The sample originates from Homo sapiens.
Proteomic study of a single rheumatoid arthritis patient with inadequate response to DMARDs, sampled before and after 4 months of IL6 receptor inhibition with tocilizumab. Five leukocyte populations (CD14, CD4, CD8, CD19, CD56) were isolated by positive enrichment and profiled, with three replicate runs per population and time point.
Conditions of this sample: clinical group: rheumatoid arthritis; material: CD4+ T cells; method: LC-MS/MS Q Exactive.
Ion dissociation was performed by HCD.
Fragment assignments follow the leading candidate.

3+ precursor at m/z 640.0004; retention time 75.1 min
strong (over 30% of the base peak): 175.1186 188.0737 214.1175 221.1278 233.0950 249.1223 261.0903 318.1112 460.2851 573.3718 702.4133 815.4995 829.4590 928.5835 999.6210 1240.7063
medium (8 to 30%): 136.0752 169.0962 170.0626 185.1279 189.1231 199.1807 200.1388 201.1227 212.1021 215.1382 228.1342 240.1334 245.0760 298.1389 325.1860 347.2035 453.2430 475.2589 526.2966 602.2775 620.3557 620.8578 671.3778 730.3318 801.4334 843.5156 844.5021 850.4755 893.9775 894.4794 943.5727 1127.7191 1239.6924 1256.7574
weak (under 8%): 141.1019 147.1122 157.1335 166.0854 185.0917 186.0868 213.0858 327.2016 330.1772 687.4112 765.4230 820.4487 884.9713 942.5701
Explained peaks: int. AL-CO at 157.13 | y1 at 175.12 | int. AL at 185.13 | int. GAG at 186.09 | int. KA at 200.14 | a2 at 233.10 | int. DE at 245.08 | b2 at 261.09 | b3 at 318.11 | y3-NH3 at 330.18 | y3 at 347.20 | y4 at 460.29 | y5 at 573.37 | y6 at 702.41 | y14(2+) at 765.42 | y7 at 815.50 | y16-H2O(2+) at 820.45 | y16(2+) at 829.46 | y17-H2O(2+) at 884.97 | y17(2+) at 893.98 | y17(2+) 13C at 894.48 | y8 at 928.58 | y9 at 999.62 | y10 at 1127.72 | y11 at 1256.76
Proposed peptides:
1. MEGAGTDEKALIEILATR (prob. 99%)
Modifications: none | Molecular formula: C81H140N22O29S | Calculated monoisotopic mass: 1916.9877 Da | Precursor mass error: -4.4 ppm | Bond coverage: 14 of 17 | From protein: Annexin A6 (ANXA6, P08133) | Protein positions: 448-465 | Taxon: Homo sapiens | Neutral mass: 1916.979 Da | Residues whose order the peaks leave open: G5-D7, A16-T17